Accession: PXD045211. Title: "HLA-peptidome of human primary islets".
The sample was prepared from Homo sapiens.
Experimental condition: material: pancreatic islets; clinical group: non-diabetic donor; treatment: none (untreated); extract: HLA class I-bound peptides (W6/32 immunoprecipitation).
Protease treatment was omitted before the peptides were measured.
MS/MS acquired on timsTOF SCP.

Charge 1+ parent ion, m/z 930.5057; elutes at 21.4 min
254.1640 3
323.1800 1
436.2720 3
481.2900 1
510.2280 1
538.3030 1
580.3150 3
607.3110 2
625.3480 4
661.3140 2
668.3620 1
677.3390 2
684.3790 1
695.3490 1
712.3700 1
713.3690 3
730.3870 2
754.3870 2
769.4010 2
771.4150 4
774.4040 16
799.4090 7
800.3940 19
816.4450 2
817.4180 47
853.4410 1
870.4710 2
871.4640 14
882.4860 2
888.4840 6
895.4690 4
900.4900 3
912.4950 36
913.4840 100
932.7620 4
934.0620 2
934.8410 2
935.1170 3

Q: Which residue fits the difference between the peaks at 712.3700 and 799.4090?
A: Peak-to-peak difference 87.0390; matches serine (S), residue mass 87.0320.

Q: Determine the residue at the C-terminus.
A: Leucine or isoleucine, L/I.

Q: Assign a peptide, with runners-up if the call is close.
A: RPGGLGSSSL
Estimated probability: 99%
Also possible: -

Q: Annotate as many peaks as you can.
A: {"b2": 254.1640, "b5": 481.2900, "b6": 538.3030, "b7-H2O": 607.3110, "b7": 625.3480, "y8": 677.3390, "a8": 684.3790, "b8-NH3": 695.3490, "b8": 712.3700, "a9": 771.4150, "y9": 774.4040, "b9": 799.4090, "prec-H2O": 912.4950, "prec-NH3": 913.4840}